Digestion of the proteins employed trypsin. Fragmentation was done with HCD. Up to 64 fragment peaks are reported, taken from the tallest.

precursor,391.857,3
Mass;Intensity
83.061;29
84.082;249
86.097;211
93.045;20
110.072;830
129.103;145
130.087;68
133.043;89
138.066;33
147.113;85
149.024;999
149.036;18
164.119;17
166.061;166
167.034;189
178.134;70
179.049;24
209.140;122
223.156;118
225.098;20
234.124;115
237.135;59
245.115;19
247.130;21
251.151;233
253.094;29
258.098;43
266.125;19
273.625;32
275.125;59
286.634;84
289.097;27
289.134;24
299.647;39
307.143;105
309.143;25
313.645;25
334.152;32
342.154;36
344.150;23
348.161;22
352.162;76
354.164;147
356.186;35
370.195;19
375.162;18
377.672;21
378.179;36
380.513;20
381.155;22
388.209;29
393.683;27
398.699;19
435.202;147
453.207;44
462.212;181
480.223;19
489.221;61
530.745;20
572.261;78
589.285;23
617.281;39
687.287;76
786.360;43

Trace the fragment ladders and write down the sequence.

A neutral mass of 1172.549 Da follows from the precursor at m/z 391.857 with charge 3+.

y series read C-terminus first; origin at water plus a proton (19.018):
y1 147.113: +128.095 = K
y2 307.143: +160.030 = C(+57.02)
y3 378.179: +71.036 = A
y4 435.202: +57.023 = G
y5 572.261: +137.059 = H
y6 687.287: +115.026 = D
y7 786.360: +99.073 = V
What remains between the final y ion and the whole peptide (MH+)? 387.20 = residues not identified by this step

b ladder, starting at 1.007 for a proton, read from the N-terminus:
b2 251.151: +250.144 = a gap consistent with H + L/I
b3 388.209: +137.058 = H

Result: <250.144>HVDHGAC(+57.02)K, incomplete where a mass is shown.

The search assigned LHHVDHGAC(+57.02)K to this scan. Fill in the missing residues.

LH weighs 250.143, for the gap of 250.144.
Peptide mass: 1172.551 Da (calculated).

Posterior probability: 99%
Explained peaks:
84.082  immonium K-NH3
86.097  immonium L/I
110.072  immonium H
129.103  y1-H2O
130.087  y1-NH3
133.043  immonium C(cam)
147.113  y1
209.140  internal HV-CO
223.156  a2
225.098  internal DH-CO
237.135  internal HV
247.130  internal HH-CO
251.151  b2
253.094  internal DH
266.125  internal HGA
275.125  internal HH
286.634  y5++
289.097  internal GAC(+57.02)
289.134  y2-H2O
307.143  y2
344.150  y6++
352.162  internal HVD
354.164  y9+++
370.195  b3-H2O
378.179  y3
381.155  internal DHGA
388.209  b3
393.683  y7++
398.699  b7++
435.202  y4
453.207  y8-H2O++
462.212  y8++
489.221  internal HHVD
530.745  y9++
572.261  y5
687.287  y6
786.360  y7